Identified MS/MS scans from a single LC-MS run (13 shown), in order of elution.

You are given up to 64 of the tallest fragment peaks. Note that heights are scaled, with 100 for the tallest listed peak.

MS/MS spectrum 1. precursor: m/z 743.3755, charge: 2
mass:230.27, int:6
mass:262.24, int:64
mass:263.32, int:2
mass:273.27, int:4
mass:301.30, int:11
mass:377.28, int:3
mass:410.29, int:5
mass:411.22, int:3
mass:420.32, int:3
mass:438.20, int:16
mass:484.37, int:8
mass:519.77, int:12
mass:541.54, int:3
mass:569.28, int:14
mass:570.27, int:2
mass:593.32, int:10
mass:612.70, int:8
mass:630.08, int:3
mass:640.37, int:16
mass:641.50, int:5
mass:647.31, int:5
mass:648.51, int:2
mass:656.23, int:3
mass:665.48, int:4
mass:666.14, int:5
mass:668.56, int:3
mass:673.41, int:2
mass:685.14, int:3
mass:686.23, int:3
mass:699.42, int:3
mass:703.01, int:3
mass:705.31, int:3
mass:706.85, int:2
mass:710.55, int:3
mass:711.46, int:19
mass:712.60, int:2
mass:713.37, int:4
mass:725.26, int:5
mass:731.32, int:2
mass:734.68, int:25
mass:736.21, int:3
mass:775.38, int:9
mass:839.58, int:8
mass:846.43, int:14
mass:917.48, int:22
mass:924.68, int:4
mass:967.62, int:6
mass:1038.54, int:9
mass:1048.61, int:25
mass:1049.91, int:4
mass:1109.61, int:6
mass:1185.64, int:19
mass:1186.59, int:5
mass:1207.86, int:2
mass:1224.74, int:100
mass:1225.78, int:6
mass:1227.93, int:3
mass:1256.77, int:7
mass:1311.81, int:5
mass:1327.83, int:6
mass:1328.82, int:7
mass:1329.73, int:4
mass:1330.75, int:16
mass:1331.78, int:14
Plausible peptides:
1) [+229.1629]-AHMAAQQAADSR, 0.99
Annotated peaks: 262.24 y2, 273.27 a1, 301.30 b1, 377.28 y3, 410.29 a2, 420.32 b2-H2O, 438.20 b2, 541.54 a3, 569.28 b3, 570.27 b3 13C, 593.32 y11++, 640.37 b4, 641.50 b4 13C, 647.31 y6, 711.46 b5, 712.60 b5 13C, 734.68 precursor-H2O++, 775.38 y7, 839.58 b6, 846.43 y8, 917.48 y9, 967.62 b7, 1038.54 b8, 1048.61 y10, 1109.61 b9, 1185.64 y11, 1186.59 y11 13C, 1224.74 b10, 1225.78 b10 13C, 1311.81 b11

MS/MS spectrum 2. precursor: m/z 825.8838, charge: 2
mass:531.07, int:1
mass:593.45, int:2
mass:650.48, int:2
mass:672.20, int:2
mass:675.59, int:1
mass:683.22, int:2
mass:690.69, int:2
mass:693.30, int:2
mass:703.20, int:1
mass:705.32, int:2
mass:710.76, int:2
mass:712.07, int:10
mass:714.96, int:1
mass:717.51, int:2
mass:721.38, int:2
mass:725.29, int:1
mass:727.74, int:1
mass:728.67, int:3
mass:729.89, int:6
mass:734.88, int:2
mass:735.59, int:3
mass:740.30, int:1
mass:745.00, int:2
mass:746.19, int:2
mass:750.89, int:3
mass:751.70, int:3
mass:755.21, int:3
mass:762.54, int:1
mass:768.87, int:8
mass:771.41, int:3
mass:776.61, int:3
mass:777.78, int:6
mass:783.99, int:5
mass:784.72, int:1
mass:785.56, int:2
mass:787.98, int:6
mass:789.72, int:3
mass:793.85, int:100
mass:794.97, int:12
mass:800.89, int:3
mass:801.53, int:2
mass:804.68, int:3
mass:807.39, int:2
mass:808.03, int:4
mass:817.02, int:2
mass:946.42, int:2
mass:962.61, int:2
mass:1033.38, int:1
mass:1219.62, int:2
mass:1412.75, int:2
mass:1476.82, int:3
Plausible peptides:
1) [+229.1629]-M[+15.9949]QAEQEQEAADR, 0.90
Annotated peaks: 946.42 y8, 1219.62 b8, 1476.82 b11

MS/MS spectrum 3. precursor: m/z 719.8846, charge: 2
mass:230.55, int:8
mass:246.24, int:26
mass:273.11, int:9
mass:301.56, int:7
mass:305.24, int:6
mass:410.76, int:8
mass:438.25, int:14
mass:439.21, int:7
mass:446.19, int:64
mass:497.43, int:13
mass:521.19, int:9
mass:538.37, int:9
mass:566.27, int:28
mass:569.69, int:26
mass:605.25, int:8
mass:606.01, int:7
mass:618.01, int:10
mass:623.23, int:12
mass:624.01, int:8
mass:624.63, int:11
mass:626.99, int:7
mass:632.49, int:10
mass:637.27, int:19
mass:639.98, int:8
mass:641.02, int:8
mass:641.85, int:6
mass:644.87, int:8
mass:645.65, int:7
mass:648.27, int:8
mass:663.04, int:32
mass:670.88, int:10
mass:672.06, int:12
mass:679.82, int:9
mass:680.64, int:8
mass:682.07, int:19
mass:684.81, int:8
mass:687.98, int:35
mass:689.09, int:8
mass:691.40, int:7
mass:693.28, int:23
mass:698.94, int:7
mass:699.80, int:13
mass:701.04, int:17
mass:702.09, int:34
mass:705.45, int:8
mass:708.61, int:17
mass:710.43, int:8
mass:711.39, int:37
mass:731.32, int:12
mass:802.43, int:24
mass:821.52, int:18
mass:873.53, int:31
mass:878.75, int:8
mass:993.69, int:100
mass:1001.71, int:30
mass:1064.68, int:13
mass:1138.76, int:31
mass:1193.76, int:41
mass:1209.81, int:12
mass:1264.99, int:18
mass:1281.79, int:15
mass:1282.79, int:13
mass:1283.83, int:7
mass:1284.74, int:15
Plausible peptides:
1) [+229.1629]-AHQAALGDAEAR, 0.99
Annotated peaks: 246.24 y2, 273.11 a1, 438.25 b2, 446.19 y4, 497.43 b8++, 538.37 a3, 566.27 b3, 637.27 b4, 691.40 b5-NH3, 708.61 b5, 731.32 y7, 802.43 y8, 821.52 b6, 873.53 y9, 878.75 b7, 993.69 b8, 1001.71 y10, 1064.68 b9, 1138.76 y11, 1193.76 b10

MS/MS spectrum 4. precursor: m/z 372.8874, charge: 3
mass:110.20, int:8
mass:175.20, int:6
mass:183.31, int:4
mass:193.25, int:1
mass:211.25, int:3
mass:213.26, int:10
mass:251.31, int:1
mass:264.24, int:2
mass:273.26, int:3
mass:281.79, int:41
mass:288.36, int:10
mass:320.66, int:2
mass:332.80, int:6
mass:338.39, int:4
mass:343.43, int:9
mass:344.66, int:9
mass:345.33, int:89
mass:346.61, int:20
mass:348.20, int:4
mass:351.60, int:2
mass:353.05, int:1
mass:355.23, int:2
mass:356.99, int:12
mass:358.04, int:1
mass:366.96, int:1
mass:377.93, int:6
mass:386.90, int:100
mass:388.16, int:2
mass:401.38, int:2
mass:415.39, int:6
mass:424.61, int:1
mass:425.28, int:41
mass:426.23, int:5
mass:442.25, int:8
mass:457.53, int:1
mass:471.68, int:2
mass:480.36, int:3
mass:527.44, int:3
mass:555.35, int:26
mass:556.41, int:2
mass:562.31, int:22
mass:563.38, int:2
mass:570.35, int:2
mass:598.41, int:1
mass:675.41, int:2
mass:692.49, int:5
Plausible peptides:
1) [+229.1629]-DPLHHLR, 0.99
Annotated peaks: 110.20 immonium H, 175.20 y1, 213.26 y3++, 281.79 y4++, 288.36 y2, 345.33 b1, 346.61 b4++, 386.90 y6++, 415.39 b5++, 425.28 y3, 426.23 y3 13C, 442.25 b2, 527.44 a3, 555.35 b3, 556.41 b3 13C, 562.31 y4, 563.38 y4 13C, 675.41 y5, 692.49 b4

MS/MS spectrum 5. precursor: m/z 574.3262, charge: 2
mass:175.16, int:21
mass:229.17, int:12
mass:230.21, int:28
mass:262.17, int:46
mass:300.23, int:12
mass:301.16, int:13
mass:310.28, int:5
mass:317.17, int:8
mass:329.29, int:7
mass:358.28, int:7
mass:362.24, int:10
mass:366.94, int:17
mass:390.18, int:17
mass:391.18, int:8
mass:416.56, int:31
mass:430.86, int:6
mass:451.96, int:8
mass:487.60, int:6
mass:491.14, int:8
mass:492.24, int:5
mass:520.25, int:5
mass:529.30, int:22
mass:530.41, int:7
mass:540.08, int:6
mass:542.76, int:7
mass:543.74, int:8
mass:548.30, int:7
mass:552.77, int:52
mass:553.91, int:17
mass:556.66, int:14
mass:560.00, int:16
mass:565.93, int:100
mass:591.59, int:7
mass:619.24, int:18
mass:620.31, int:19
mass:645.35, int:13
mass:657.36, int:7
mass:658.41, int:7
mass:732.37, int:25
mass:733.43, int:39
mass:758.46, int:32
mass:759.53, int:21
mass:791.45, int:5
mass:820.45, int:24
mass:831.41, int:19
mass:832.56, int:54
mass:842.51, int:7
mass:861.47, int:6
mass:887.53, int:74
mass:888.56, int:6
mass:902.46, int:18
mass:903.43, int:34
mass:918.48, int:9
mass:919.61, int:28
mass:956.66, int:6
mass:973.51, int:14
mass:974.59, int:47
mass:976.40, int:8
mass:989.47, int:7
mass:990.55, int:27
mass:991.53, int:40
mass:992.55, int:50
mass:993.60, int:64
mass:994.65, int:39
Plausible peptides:
1) [+229.1629]-C[+57.0215]TQLVAAR, 0.99
Annotated peaks: 175.16 y1, 229.17 y2-NH3, 300.23 y3-NH3, 317.17 y3, 329.29 y6++, 362.24 a1, 390.18 b1, 491.14 b2, 529.30 y5, 530.41 y5 13C, 619.24 b3, 657.36 y6, 732.37 b4, 758.46 y7, 831.41 b5, 902.46 b6, 973.51 b7

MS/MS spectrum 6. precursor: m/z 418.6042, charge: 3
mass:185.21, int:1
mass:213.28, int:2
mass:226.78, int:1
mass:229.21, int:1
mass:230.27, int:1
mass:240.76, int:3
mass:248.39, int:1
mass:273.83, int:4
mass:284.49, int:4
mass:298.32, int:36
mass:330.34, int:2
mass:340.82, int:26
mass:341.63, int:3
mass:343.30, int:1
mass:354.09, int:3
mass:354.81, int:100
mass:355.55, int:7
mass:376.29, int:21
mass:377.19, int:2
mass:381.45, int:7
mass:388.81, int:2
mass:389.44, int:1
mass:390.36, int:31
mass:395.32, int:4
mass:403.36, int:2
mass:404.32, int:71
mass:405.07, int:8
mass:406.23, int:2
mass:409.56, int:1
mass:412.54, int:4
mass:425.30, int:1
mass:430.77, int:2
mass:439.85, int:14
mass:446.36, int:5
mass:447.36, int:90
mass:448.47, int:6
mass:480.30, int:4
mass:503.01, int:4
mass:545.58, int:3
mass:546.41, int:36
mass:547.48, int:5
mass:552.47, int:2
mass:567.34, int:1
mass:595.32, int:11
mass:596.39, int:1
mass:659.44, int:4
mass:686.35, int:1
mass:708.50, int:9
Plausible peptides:
1) [+229.1629]-IHDLVAK[+229.1629], 0.90
2) [+229.1629]-IHDIVAK[+229.1629], 0.05
Annotated peaks (first sequence): 240.76 b2++, 273.83 y3++, 298.32 b3++, 354.81 b4++, 376.29 y1, 377.19 y1 13C, 395.32 b5-H2O++, 404.32 b5++, 430.77 b6-H2O++, 439.85 b6++, 447.36 y2, 448.47 y2 13C, 480.30 b2, 546.41 y3, 547.48 y3 13C, 595.32 b3, 596.39 b3 13C, 659.44 y4, 708.50 b4

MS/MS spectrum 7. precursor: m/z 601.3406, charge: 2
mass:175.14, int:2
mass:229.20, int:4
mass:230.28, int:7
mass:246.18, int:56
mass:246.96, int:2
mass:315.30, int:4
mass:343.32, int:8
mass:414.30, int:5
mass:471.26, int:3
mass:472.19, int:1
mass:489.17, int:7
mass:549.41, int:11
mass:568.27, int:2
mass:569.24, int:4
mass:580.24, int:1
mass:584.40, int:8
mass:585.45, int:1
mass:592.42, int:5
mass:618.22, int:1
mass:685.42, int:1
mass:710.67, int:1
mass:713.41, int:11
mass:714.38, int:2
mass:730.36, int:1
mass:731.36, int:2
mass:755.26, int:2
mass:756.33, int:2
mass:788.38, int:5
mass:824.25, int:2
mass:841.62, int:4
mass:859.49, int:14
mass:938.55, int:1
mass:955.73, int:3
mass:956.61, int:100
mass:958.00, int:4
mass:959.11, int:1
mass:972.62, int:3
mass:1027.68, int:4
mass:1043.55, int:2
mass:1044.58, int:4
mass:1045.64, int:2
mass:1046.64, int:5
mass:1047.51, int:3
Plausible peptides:
1) [+229.1629]-IAGLEQDAR, 0.99
Annotated peaks: 175.14 y1, 229.20 y2-NH3, 246.18 y2, 315.30 a1, 343.32 b1, 414.30 b2, 489.17 y4, 584.40 b4, 585.45 b4 13C, 592.42 precursor-H2O++, 713.41 b5, 788.38 y7, 841.62 b6, 859.49 y8, 938.55 b7-H2O, 956.61 b7, 1027.68 b8

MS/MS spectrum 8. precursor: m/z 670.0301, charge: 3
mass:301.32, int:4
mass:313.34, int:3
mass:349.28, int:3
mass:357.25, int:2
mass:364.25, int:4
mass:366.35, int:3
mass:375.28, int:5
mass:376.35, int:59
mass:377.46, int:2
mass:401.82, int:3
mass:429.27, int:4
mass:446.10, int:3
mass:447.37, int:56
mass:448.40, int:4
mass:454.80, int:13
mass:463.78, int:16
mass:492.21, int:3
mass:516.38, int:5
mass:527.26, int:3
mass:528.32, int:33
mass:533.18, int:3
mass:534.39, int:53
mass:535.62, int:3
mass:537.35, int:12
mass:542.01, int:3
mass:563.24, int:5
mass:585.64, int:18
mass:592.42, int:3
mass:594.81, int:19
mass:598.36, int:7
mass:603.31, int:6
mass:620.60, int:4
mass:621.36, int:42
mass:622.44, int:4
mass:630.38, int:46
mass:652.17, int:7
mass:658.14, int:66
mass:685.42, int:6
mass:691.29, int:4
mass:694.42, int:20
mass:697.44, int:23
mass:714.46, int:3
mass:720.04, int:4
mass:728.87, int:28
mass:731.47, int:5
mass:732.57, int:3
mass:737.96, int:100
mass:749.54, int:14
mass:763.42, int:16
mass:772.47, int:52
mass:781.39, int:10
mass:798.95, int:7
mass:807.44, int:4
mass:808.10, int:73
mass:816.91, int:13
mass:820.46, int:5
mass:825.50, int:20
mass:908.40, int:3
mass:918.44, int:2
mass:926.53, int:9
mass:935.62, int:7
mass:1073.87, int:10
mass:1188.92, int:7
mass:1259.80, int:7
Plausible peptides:
1) [+229.1629]-APEAVQTFDAQSSAK[+229.1629], 0.99
Annotated peaks: 301.32 b1, 375.28 y5++, 376.35 y1, 377.46 y1 13C, 447.37 y2, 448.40 y2 13C, 454.80 b7-H2O++, 463.78 b7++, 516.38 y3-H2O, 527.26 b3, 528.32 b8-H2O++, 534.39 y3, 537.35 b8++, 542.01 y8++, 592.42 y9++, 594.81 b9++, 598.36 b4, 603.31 y4-H2O, 621.36 y4, 622.44 y4 13C, 630.38 b10++, 685.42 b11-H2O++, 694.42 b11++, 697.44 b5, 728.87 b12-H2O++, 731.47 y5-H2O, 732.57 y5-H2O 13C, 737.96 b12++, 749.54 y5, 772.47 b13-H2O++, 781.39 b13++, 808.10 b14-H2O++, 816.91 b14++, 820.46 y6, 825.50 b6, 926.53 b7, 935.62 y7, 1259.80 b10

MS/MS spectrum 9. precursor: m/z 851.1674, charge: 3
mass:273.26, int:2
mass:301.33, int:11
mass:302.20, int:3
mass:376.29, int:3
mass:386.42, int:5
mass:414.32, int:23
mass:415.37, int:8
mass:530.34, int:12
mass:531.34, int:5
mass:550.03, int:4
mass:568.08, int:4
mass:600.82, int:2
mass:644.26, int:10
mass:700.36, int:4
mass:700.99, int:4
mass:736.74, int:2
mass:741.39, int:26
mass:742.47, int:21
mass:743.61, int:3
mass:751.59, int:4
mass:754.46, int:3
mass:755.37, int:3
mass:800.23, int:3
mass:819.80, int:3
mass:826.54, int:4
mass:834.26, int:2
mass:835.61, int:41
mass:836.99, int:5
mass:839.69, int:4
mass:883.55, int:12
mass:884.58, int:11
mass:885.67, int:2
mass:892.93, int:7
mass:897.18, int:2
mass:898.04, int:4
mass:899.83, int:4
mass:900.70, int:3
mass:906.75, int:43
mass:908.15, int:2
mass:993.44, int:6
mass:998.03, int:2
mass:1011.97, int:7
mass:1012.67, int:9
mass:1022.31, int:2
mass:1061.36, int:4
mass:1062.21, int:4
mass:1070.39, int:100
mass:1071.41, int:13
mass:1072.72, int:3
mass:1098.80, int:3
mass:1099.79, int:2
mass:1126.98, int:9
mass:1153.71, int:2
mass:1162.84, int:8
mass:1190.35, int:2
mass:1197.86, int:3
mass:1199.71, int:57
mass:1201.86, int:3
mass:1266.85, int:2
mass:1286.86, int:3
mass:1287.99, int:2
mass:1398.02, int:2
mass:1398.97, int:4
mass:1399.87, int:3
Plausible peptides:
1) [+229.1629]-ALPGWEPTALSTK[+229.1629]PNPGK[+229.1629], 0.99
Annotated peaks: 273.26 a1, 301.33 b1, 376.29 y1, 414.32 b2, 530.34 y3, 531.34 y3 13C, 644.26 y4, 700.36 y9++, 741.39 y5, 754.46 b5, 883.55 b6, 1098.80 y6, 1099.79 y6 13C, 1199.71 y7, 1286.86 y8, 1287.99 y8 13C

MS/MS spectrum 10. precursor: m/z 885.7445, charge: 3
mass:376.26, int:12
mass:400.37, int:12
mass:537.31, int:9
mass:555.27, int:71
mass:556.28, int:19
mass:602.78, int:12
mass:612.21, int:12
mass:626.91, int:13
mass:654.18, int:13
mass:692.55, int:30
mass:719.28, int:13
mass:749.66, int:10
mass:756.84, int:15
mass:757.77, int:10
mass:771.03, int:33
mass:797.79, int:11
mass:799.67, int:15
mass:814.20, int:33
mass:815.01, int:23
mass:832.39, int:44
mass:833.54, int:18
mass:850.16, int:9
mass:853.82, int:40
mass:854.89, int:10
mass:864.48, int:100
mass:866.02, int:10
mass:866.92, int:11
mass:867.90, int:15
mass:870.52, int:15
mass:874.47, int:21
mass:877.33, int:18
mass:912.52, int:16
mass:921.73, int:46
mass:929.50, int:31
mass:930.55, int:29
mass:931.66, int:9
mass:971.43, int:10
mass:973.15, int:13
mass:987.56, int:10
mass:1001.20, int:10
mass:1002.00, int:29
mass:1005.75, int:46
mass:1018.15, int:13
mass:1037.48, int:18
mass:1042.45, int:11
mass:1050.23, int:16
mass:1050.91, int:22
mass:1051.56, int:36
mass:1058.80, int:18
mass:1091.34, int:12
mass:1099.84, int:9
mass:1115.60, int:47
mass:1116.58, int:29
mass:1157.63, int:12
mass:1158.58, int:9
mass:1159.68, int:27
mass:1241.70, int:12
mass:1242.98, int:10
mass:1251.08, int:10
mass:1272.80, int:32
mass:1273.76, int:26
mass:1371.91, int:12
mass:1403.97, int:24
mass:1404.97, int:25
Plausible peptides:
1) [+229.1629]-WSESLPEVDMHWDC[+57.0215]VPPADR, 0.99
Annotated peaks: 537.31 y5-H2O, 555.27 y5, 556.28 y5 13C, 626.91 y10++, 692.55 y11++, 719.28 b4, 771.03 b11++, 799.67 y13++, 814.20 y7, 832.39 b5, 833.54 b5 13C, 921.73 b13++, 929.50 y8, 1050.91 b15++, 1058.80 b7, 1099.84 b16++, 1115.60 y9, 1116.58 y9 13C, 1157.63 b8, 1158.58 b8 13C, 1272.80 b9, 1273.76 b9 13C

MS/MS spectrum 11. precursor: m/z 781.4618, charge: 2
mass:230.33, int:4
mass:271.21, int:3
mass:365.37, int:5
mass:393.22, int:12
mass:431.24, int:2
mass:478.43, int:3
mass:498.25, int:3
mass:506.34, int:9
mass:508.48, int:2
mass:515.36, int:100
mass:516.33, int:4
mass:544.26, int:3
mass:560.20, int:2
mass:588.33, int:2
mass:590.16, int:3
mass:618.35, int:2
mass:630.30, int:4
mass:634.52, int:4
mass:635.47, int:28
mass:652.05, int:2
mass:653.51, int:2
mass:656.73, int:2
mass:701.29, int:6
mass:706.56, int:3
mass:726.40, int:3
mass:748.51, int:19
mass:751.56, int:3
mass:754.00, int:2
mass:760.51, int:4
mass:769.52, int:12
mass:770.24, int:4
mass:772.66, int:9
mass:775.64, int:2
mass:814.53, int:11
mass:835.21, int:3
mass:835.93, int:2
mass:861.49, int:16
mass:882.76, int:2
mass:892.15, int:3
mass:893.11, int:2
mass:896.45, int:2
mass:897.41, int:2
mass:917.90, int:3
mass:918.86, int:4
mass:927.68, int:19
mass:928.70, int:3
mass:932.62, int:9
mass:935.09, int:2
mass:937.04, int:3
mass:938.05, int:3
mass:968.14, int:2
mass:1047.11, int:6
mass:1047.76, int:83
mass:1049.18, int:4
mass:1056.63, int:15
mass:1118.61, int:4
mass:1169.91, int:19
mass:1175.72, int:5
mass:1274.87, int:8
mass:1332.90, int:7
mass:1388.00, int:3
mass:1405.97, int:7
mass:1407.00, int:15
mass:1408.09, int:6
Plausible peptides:
1) [+229.1629]-YLELLADAGVLR, 0.99
Annotated peaks: 271.21 y2-NH3, 365.37 a1, 393.22 b1, 478.43 a2, 506.34 b2, 515.36 y5, 516.33 y5 13C, 630.30 y6, 635.47 b3, 748.51 b4, 772.66 precursor-H2O++, 814.53 y8, 861.49 b5, 927.68 y9, 928.70 y9 13C, 932.62 b6, 1047.76 b7, 1056.63 y10, 1118.61 b8, 1169.91 y11, 1175.72 b9, 1274.87 b10, 1388.00 b11

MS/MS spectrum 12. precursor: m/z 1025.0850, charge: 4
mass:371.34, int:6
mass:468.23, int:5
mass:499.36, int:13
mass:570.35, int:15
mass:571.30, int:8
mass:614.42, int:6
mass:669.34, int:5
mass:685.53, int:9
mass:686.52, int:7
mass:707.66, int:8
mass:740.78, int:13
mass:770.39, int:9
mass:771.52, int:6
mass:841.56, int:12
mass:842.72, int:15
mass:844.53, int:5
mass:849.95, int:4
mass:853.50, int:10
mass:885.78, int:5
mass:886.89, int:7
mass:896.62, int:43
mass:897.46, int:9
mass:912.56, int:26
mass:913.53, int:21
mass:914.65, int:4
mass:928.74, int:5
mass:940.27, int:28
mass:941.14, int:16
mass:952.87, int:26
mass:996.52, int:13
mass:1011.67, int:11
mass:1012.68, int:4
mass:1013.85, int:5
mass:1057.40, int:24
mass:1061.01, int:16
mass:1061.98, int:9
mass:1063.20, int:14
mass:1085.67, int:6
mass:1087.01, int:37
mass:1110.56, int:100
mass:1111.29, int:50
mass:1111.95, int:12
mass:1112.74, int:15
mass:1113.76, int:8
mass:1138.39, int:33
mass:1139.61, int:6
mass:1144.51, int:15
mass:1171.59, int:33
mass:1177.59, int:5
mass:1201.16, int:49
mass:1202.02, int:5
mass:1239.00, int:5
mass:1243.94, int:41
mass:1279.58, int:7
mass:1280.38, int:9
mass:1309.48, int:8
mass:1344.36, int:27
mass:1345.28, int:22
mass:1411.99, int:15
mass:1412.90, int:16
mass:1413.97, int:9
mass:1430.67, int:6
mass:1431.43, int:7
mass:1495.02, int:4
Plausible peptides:
1) [+229.1629]-VTLAAPLETLPLHLAGGHVVPLQEPAMTVAATVAQPVR, 0.98
Annotated peaks: 371.34 y3, 499.36 y4, 570.35 y5, 614.42 b4, 669.34 y6, 685.53 b5, 707.66 b19+++, 740.78 b20+++, 770.39 y7, 841.56 y8, 853.50 b23+++, 885.78 b15++, 896.62 b24+++, 912.56 y9, 928.74 b25+++, 940.27 y18++, 1011.67 y10, 1012.68 y10 13C, 1061.01 b19++, 1110.56 b20++, 1112.74 y11, 1113.76 y11 13C, 1138.39 y33+++, 1239.00 b10, 1243.94 y12, 1279.58 b23++, 1411.99 y14, 1412.90 y14 13C, 1430.67 y28++

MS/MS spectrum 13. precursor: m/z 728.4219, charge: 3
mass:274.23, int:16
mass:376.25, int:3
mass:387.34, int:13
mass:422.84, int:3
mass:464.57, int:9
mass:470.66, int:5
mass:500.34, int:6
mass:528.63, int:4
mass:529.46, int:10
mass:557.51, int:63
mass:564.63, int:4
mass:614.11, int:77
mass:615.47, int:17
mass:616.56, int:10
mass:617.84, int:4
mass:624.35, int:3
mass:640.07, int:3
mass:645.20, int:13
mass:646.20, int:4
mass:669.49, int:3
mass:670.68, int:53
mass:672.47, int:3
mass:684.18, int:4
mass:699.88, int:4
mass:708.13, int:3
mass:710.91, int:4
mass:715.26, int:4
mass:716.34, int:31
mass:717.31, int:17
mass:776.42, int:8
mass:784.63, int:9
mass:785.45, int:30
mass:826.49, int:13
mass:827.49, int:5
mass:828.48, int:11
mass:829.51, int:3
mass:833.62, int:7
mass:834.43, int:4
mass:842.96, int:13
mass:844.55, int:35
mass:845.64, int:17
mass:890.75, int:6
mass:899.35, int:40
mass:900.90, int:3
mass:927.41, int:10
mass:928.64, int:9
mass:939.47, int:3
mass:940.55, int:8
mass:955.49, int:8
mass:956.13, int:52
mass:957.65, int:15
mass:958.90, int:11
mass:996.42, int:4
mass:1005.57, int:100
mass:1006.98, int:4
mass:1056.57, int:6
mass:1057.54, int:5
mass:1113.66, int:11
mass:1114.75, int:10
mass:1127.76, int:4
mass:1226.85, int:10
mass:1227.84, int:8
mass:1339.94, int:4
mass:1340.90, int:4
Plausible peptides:
1) [+229.1629]-IQEDLVEGLLQTDLLVR, 0.99
Annotated peaks: 274.23 y2, 387.34 y3, 422.84 y7++, 464.57 b6++, 500.34 y4, 557.51 b8++, 564.63 y10++, 614.11 b9++, 615.47 y5, 669.49 y12-H2O++, 670.68 b10++, 716.34 y6, 717.31 y6 13C, 826.49 y7-H2O, 828.48 b5, 829.51 b5 13C, 833.62 b13-H2O++, 844.55 y7, 845.64 y7 13C, 899.35 b14++, 940.55 y8-NH3, 955.49 b15++, 957.65 y8, 1005.57 b16++, 1056.57 b7, 1057.54 b7 13C, 1113.66 b8, 1127.76 y10, 1226.85 b9, 1227.84 b9 13C, 1339.94 b10, 1340.90 b10 13C

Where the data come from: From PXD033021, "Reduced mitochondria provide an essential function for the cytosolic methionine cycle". The sample is from Paratrimastix pyriformis. The sample: material: cells; tmt channels: differential centrifugation subcellular fractions (LOPIT). Protease for the digest: trypsin. Fragment spectra were generated by CID and measured on Orbitrap Fusion. Fragment masses are of low resolution, good to about 0.5 m/z.